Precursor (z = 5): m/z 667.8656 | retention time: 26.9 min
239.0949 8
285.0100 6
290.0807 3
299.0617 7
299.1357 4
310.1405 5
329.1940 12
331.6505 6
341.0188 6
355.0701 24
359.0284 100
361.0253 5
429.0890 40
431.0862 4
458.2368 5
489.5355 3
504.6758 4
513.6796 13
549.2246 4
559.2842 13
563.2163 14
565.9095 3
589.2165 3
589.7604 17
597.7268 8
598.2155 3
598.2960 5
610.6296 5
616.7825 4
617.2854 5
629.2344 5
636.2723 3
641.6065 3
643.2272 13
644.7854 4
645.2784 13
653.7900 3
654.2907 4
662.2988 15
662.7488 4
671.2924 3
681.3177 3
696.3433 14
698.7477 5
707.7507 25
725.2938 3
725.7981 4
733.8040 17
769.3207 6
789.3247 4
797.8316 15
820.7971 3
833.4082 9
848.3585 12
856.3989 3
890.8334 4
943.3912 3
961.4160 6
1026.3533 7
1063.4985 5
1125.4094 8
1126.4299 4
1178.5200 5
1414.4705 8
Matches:
- (+57.02)-C(+57.02)SC(+57.02)HGHTEVC(+57.02)EPETGAC(+57.02)QGC(+57.02)QHHTEGPR	0.30
- C(+57.02)SC(+57.02)H(+57.02)GHTEVC(+57.02)EPETGAC(+57.02)QGC(+57.02)QHHTEGPR	0.20
- C(+57.02)SC(+57.02)HGH(+57.02)TEVC(+57.02)EPETGAC(+57.02)QGC(+57.02)QHHTEGPR	0.20
Peaks accounted for for the leading candidate:
b11++: 707.75
y12++: 733.80
y10++: 589.76
y14++: 797.83
b9++: 563.22
y6: 696.34
y5: 559.28
y11-NH3++: 645.28
b8++: 513.68
b10++: 643.23
y15++: 848.36
y3: 329.19
y7: 833.41
b9: 1125.41
b8: 1026.35
y17++: 961.42
y13++: 769.32
b11-H2O++: 698.75
y10: 1178.52
y4: 458.24
y12-NH3++ 13C: 725.80
y14-NH3++: 789.32
b15-H2O++: 890.83
y11-H2O++: 644.79
b8-H2O++: 504.68
y11++ 13C: 654.29
y12+++: 489.54
b13++: 820.80
y15+++: 565.91
y11++: 653.79
y12-NH3++: 725.29
internal-C(+57.02)E: 290.08

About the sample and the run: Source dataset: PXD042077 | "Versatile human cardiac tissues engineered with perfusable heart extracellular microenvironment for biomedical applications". The origin of the sample is Sus scrofa domesticus. The sample: material: decellularized heart extracellular matrix hydrogel. Protein cleavage by trypsin. How were the spectra acquired? On Q Exactive HF, using HCD.